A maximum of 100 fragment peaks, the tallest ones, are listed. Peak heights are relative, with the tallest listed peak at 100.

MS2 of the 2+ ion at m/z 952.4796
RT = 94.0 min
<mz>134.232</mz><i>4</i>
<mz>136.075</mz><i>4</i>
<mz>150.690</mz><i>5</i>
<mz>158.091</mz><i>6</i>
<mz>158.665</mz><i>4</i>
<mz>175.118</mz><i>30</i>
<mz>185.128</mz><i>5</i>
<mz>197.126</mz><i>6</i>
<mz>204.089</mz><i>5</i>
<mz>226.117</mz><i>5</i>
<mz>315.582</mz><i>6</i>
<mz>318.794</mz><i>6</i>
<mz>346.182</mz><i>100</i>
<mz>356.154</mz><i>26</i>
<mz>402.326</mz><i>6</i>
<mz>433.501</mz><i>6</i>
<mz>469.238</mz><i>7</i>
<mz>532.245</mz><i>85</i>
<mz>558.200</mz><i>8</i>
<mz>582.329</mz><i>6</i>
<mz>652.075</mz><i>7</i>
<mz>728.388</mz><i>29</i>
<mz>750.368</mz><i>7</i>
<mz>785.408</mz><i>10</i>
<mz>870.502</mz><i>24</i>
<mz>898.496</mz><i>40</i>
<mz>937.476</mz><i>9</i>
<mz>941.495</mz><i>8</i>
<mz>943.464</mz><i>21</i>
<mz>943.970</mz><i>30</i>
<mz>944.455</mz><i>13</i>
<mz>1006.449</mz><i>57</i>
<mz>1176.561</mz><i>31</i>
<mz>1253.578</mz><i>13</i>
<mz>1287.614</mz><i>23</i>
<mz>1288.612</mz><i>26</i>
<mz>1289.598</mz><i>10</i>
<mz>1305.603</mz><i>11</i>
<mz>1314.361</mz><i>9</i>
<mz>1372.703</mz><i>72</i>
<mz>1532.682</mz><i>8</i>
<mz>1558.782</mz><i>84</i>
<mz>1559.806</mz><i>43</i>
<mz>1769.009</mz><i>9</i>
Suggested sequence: SRELLEGIPVYDADGNR (0.90)
Modified residues: none
Formula: C81H130N24O29
Monoisotopic mass: 1902.9436 Da
Precursor error: +0.6 ppm
Matched intensity: 74%
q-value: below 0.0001
Residues whose order the peaks leave open: S1-L5, P9-D12, A13-D14, G15-N16
Peak assignments:
- y3, 346.182
- y5, 532.245
- b14, 1558.782
- b12, 1372.703
- y9, 1006.449
- b8, 898.496
- y11, 1176.561
- p-NH3^2, 943.970
- y1, 175.118
- b6, 728.388
- b3-NH3, 356.154
- a8, 870.502
- p-H2O^2, 943.464
- y12, 1305.603
- b7, 785.408
- b4-NH3, 469.238
- PV internal, 197.126
- b5-NH3, 582.329
- y1-NH3, 158.091
- imm Y, 136.075

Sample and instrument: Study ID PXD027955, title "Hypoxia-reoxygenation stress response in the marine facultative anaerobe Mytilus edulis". Biological source: Mytilus edulis. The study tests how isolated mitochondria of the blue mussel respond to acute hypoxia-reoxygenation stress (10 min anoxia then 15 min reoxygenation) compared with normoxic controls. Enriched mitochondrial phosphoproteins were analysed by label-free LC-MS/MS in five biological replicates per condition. Sample details: material: digestive gland mitochondria; extract: phosphoprotein enrichment; treatment: hypoxia-reoxygenation (10 min anoxia, 15 min reoxygenation). Digestion protease: trypsin. Acquisition instrument: Q Exactive.